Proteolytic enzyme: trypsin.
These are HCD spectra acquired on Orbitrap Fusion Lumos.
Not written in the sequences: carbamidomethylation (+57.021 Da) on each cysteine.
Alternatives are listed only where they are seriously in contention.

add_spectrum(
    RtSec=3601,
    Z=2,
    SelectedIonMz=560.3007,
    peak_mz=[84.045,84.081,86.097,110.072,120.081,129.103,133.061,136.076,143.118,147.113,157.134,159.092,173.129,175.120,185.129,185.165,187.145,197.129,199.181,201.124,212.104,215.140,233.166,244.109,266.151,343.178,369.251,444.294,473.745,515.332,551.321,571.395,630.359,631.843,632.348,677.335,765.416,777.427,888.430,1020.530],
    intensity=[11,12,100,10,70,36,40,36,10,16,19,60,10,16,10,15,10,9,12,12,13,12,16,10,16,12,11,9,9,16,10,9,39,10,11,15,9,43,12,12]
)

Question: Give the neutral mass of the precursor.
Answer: Neutral mass = 2 × (m/z − 1.00728) = 1118.587 Da.

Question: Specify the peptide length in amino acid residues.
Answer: Length: 10 residues.

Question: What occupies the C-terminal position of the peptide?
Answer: Arginine, symbol R.

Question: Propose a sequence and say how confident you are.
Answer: VGWFDAVVAR [99%]

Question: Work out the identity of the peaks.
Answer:
120.081  imm F
129.103  a2+
159.092  imm W
175.120  y1+
343.178  b3+
444.294  y4+
473.745  y8-NH3++
515.332  y5+
630.359  y6+
777.427  y7+
1020.530  y9+

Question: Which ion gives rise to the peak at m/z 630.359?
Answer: Ion: y6+. m/z: 630.359. Corresponds to the last 6 residues (DAVVAR), charge 1+.

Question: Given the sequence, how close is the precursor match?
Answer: Calculated m/z: 560.3009; error: -0.4 ppm.

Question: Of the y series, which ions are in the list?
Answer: y1, y4, y5, y6, y7 and y9.